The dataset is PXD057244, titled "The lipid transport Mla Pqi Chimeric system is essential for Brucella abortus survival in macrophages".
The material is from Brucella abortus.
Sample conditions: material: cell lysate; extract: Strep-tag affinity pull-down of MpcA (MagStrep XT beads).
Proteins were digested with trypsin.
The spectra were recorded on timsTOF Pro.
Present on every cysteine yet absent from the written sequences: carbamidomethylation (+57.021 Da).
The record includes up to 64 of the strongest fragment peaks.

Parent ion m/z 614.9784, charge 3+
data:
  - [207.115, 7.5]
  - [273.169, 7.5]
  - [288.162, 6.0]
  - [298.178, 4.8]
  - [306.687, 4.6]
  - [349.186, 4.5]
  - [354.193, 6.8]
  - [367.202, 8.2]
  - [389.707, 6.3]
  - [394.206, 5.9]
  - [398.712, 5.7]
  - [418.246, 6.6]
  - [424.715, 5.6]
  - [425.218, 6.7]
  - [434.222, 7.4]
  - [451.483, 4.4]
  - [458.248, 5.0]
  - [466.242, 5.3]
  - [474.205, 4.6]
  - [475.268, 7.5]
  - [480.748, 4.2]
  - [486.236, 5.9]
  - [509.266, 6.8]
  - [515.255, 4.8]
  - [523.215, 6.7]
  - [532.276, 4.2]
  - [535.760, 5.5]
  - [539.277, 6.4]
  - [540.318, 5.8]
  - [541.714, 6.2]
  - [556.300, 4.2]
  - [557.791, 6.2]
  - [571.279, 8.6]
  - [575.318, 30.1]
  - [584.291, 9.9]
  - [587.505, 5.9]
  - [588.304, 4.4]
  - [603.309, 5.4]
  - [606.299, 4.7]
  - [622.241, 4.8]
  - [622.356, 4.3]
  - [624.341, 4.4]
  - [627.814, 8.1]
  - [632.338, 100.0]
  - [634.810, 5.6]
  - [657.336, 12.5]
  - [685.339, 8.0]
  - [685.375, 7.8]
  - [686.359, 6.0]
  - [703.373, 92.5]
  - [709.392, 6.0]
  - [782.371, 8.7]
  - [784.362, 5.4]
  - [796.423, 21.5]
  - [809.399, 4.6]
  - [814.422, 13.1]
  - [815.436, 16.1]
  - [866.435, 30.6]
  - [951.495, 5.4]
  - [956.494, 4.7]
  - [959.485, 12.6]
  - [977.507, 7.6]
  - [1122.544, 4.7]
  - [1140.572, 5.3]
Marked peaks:
- 575.318: y5+
- 288.162: y5++
- 632.338: y6+
- 703.373: y7+
- 866.435: y8+
- 515.255: y9++
- 814.422: b8+
- 977.507: b9+
- 1140.572: b10+
- 606.299: b11++
- 634.810: b12++
- 685.339: b13++
- 685.375: y7-H2O+
- 686.359: y7-NH3+
- 424.715: y8-H2O++
- 509.266: b5-H2O+
- 622.356: b6-H2O+
- 709.392: b7-H2O+
- 796.423: b8-H2O+
- 398.712: b8-H2O++
- 959.485: b9-H2O+
- 1122.544: b10-H2O+
- 298.178: internal PLS
Sequences that fit:
- EKTAPLSSYYAGTGELR, 90%
Mass error: -1.4 ppm
Intensity explained: 60%
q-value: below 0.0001
Source protein: Adenylate kinase (adk, Q57CS9)
Protein positions: 156-172
Organism: Brucella abortus
Neutral mass: 1841.913 Da
Order not shown by the fragments: E1-S8, G14-R17